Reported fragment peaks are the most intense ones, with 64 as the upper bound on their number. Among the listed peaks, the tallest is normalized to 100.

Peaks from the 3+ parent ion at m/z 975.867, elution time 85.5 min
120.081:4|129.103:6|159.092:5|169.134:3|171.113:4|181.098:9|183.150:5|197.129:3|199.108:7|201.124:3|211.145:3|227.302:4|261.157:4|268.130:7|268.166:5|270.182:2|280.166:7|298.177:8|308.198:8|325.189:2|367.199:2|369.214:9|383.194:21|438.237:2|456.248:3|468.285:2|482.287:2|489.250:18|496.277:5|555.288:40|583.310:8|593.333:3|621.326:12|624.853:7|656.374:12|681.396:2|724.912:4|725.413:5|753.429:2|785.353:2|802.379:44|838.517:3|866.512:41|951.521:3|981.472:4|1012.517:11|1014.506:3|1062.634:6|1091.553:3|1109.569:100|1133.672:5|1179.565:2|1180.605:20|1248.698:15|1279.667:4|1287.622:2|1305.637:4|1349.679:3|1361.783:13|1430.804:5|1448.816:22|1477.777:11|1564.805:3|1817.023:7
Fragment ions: y2 +NK = 261.157, y4 +PM = 489.250, y7 +PSE = 802.379, y9 +PI = 1012.517, y10 +P = 1109.569, y10^2+ = 555.288, y11 +A = 1180.605, y12 +V = 1279.667, y14 +PT = 1477.777, y15 +S = 1564.805, b7 = 656.374, b8 +P = 753.429, b9 +I = 866.512, b10^2+ +P = 482.287, b11 +V = 1062.634, b12 +A = 1133.672, b13 +D = 1248.698, b13^2+ = 624.853, b14 +I = 1361.783, b14^2+ = 681.396, b15 +S = 1448.816, b15^2+ = 724.912, b19 = 1817.023, y1-H2O = 129.103, y7-NH3 = 785.353, y10-H2O = 1091.553, b15-H2O = 1430.804, a9 = 838.517, PV-CO internal = 169.134, IG internal = 171.113, PT-H2O internal = 181.098, PI-CO internal = 183.150, PV internal = 197.129, PT internal = 199.108, IS internal = 201.124, PI internal = 211.145, PVA internal = 268.166, ISP-H2O internal = 280.166, ISP internal = 298.177, PIP internal = 308.198, NPI internal = 325.189, PTVA internal = 369.214, PVAD internal = 383.194, PVADI internal = 496.277, PVADIS internal = 583.310, PIPVAD internal = 593.333, PPIPSE internal = 621.326, b15^2+ iso1 = 725.413
Suggested sequence: KIGAATNPIPVADISPTVAPPIPSEPMNK - 0.99
Share of listed intensity explained: 91%

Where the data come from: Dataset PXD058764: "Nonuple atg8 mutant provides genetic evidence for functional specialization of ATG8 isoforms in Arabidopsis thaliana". The analysed material came from Arabidopsis thaliana. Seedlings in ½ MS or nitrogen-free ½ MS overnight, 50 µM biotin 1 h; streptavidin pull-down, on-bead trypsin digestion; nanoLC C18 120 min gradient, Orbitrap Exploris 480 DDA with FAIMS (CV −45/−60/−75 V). Sample conditions: strain: Col-0; material: seedlings, 7-day-old; extract: streptavidin pull-down of biotinylated proteins, on-bead trypsin digest. The sample was digested using trypsin. Precursors were fragmented using HCD; instrument: Orbitrap Exploris 480.